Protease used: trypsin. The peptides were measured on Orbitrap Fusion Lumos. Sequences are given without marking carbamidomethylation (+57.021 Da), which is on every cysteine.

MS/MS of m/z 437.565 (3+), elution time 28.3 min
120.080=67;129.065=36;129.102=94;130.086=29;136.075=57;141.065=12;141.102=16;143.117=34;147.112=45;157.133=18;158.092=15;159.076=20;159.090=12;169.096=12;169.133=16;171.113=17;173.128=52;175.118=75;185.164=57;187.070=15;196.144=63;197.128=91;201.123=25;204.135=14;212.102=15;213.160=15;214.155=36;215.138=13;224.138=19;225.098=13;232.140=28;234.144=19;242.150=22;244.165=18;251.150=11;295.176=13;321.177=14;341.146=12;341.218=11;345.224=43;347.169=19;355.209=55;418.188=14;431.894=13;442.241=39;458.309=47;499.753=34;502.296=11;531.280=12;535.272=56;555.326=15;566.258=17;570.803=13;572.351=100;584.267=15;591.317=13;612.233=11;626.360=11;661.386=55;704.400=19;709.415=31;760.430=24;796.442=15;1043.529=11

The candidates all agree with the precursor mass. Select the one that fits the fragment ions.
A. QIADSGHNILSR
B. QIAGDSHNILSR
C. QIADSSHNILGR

Select C (QIADSSHNILGR).

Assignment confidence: 99%
Assigned peaks: 158.092 y1-NH3, 175.118 y1, 214.155 a2, 224.138 b2-H2O, 232.140 y2, 242.150 b2, 295.176 b3-H2O, 341.218 int(NIL), 345.224 y3, 355.209 y6(2+), 418.188 b8-H2O(2+), 442.241 y8(2+), 458.309 y4, 499.753 y9(2+), 535.272 y10(2+), 555.326 y5-NH3, 572.351 y5, 584.267 b6-H2O, 709.415 y6, 796.442 y7